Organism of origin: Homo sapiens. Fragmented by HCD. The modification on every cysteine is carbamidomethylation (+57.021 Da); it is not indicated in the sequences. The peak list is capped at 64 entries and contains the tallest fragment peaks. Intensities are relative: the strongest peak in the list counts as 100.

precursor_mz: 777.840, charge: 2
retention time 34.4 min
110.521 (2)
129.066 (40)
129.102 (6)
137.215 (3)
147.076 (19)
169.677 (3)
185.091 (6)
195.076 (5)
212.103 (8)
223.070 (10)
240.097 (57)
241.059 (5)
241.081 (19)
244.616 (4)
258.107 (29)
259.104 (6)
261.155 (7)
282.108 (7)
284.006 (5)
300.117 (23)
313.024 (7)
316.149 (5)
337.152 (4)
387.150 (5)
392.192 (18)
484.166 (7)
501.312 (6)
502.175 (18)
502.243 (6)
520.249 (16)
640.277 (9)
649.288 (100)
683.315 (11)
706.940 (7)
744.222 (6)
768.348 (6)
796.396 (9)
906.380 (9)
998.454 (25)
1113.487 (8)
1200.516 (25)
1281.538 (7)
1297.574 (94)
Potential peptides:
1. Q[+0.9840]QPSDSDLYQMNK	moderate, 75%
2. QQ[+0.9840]PSDSDLYQMNK	very weak, 25%
Localization is not certain.
Fragment ions, assuming the first:
129.102,y1-H2O
185.091,internal PS
240.097,b2-H2O
241.081,b2-NH3
258.107,b2
261.155,y2
282.108,internal PSD-H2O
300.117,internal PSD
316.149,internal SDL
337.152,b3-H2O
387.150,internal PSDS
392.192,y3
502.175,internal PSDSD
502.243,y4-H2O
520.249,y4
640.277,y11-H2O++
649.288,y11++
683.315,y5
796.396,y6
998.454,y8
1113.487,y9
1200.516,y10
1297.574,y11